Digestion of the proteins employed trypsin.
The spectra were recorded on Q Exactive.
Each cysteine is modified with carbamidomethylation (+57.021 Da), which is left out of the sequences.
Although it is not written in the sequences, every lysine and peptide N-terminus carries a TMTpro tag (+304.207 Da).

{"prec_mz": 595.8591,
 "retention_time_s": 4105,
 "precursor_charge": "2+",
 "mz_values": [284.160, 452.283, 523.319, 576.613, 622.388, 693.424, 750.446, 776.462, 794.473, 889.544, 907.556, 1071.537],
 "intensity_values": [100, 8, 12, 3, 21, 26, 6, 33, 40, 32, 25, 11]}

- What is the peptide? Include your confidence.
  FAVATLPPA (confident)

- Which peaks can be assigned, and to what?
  [(284.160, "y3"), (452.283, "b1"), (523.319, "b2"), (622.388, "b3"), (693.424, "b4"), (776.462, "b5-H2O"), (794.473, "b5"), (889.544, "b6-H2O"), (907.556, "b6")]

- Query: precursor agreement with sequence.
  The mass error is +0.4 ppm, as the calculated m/z is 595.8589.

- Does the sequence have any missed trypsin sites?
  No site was missed.

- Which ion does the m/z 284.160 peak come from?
  The ion at m/z 284.160 is y3, corresponding to the last 3 residues (PPA), charge 1+.

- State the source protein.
  Proteasome subunit beta type-6 (PSMB6, P28072), residues 231 to 239.